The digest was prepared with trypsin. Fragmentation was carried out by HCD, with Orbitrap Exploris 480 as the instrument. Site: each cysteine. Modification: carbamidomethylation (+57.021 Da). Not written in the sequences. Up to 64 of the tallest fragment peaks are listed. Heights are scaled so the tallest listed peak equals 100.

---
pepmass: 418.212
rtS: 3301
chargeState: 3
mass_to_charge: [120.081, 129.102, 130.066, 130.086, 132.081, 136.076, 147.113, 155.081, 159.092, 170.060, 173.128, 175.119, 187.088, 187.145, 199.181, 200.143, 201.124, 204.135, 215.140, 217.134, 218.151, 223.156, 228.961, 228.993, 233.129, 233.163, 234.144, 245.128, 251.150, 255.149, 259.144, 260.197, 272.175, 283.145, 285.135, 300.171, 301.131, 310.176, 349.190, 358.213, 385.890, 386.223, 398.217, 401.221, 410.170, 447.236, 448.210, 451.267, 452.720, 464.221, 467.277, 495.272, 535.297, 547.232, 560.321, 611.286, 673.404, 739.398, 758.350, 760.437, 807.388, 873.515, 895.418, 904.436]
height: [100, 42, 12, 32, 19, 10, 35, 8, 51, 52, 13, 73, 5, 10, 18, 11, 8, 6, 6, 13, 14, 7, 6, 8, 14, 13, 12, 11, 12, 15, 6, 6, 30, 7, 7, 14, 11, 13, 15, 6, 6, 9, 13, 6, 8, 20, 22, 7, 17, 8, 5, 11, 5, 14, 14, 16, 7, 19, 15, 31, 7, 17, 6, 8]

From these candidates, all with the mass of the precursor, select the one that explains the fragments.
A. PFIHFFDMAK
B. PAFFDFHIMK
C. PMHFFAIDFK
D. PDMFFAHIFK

Choice A, PFIHFFDMAK.

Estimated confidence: very high
Fragment matches:
m/z 120.081: imm F
m/z 129.102: y1-18
m/z 130.086: y1-17
m/z 147.113: y1
m/z 201.124: y2-17
m/z 217.134: a2
m/z 218.151: y2
m/z 245.128: b2
m/z 349.190: y3
m/z 358.213: b3
m/z 398.217: internal-FIH
m/z 410.170: internal-FFD
m/z 448.210: y7^2
m/z 452.720: b7^2
m/z 464.221: y4
m/z 467.277: a4
m/z 495.272: b4
m/z 547.232: internal-HFFD
m/z 611.286: y5
m/z 758.350: y6
m/z 895.418: y7
m/z 904.436: b7